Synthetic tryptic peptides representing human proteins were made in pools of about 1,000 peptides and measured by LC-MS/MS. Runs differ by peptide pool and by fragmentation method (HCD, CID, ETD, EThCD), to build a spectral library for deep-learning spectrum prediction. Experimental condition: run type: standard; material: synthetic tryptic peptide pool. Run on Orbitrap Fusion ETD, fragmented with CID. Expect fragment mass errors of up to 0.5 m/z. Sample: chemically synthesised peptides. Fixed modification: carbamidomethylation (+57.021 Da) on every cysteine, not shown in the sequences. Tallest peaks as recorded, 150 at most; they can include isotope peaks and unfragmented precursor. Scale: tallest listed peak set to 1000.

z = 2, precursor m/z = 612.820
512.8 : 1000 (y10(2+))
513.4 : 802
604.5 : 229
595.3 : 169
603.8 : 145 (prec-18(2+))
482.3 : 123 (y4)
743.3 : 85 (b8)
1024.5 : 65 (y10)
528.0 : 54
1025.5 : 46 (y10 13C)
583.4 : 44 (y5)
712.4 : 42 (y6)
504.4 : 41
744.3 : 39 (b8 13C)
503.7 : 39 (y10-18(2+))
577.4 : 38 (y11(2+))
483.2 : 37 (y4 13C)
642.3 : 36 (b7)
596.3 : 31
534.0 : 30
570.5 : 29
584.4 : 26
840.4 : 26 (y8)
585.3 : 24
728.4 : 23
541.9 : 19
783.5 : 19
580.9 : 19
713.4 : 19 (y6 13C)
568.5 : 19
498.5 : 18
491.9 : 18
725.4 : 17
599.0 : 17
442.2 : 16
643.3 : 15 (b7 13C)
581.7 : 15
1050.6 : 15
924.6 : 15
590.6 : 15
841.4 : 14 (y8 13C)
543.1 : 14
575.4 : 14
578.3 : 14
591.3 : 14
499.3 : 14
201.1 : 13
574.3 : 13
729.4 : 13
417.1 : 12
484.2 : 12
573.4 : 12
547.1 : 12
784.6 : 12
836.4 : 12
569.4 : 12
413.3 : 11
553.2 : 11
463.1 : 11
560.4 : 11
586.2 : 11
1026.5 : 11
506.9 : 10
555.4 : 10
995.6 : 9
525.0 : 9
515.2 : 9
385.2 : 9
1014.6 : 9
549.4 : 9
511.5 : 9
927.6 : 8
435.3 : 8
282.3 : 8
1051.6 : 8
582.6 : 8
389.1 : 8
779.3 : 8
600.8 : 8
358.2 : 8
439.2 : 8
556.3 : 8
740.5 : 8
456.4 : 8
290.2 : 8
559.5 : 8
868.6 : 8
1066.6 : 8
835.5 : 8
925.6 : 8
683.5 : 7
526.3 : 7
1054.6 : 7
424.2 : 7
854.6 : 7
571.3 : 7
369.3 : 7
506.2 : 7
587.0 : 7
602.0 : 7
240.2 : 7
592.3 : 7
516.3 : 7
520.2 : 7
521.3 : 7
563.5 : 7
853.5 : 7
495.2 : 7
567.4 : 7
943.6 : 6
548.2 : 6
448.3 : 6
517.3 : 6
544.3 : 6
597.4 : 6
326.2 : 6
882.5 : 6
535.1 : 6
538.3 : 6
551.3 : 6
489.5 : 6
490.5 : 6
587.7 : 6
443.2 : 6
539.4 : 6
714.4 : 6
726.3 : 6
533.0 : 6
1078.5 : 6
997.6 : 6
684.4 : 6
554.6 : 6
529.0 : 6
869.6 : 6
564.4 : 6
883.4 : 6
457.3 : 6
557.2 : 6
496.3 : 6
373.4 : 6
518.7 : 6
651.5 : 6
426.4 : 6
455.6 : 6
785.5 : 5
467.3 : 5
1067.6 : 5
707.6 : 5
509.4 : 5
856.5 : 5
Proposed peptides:
- AEPSGAETRPPI (0.99)
Elemental formula: C52H85N15O19
Explained intensity: 42%
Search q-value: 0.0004